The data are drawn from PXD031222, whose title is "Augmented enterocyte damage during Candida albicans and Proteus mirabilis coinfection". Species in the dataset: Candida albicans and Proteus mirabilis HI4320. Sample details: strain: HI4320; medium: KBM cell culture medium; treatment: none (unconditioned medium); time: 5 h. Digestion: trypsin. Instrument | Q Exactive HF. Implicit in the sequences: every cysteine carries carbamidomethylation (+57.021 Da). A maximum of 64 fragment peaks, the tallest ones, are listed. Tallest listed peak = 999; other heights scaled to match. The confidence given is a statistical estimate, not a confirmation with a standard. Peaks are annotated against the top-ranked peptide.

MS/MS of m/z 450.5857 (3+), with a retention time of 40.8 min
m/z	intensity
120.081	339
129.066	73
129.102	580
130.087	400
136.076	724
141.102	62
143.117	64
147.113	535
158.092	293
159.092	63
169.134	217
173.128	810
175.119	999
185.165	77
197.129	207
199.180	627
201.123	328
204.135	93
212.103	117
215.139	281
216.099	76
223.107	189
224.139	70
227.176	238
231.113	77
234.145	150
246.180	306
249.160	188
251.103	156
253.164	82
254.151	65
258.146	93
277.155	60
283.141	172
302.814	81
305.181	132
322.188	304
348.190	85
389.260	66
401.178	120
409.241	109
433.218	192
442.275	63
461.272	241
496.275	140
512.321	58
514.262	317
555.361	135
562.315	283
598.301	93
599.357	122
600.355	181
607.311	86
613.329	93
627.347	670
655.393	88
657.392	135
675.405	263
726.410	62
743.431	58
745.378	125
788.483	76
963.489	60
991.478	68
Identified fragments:
m/z 147.113: y1
m/z 246.180: y2
m/z 409.241: y3
m/z 496.275: y4
m/z 227.176: b2
m/z 512.321: b4
m/z 627.347: b5
m/z 726.410: b6
m/z 129.102: y1-H2O
m/z 130.087: y1-NH3
m/z 607.311: y5-NH3
m/z 199.180: a2
m/z 401.178: RED internal
m/z 514.262: LRED internal
m/z 136.076: imm Y
Rank 1: ILREDVQSYVK [0.99]
PTMs: none | Theoretical neutral mass: 1348.7351 Da | Precursor error: +0.2 ppm | Bonds covered: 8 of 10 | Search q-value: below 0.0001 | Protein: Acetyltransferase component of pyruvate dehydrogenase complex (aceF, B4F0Y7) | Order taken from the database: R3-E4
Likely interfering peptide: ILITGVASK (2+, m/z 451.29): y2 234.145, y3 305.181, y5 461.272, y6 562.315, y7 675.405, y8 788.483